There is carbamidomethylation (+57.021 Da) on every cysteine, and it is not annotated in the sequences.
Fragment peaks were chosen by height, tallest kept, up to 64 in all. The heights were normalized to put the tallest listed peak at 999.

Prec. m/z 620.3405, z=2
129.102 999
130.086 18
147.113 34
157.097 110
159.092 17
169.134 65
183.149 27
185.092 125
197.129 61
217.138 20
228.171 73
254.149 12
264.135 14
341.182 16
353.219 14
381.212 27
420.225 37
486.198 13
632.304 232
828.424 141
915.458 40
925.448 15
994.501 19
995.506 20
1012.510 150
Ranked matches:
1) VKPSPVPDSWK (very strong)
Modified residues: none | Calculated monoisotopic mass: 1238.6659 Da | Precursor error: +0.4 ppm | Share of listed intensity explained: 80% | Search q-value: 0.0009 | Observed mass: 1238.666 Da
Assigned peaks:
ion	m/z
y1-H2O	129.102
y5	632.304
y9	1012.510
y7	828.424
b2	228.171
y8	915.458
y3	420.225
y1	147.113
internal PSPV	381.212
y9-H2O+i	995.506
y9-H2O	994.501
y1-NH3	130.086
immonium W	159.092
b7^2	353.219
internal PDSW	486.198

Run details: Proteins were subjected to digestion with trypsin. The data come from Q Exactive.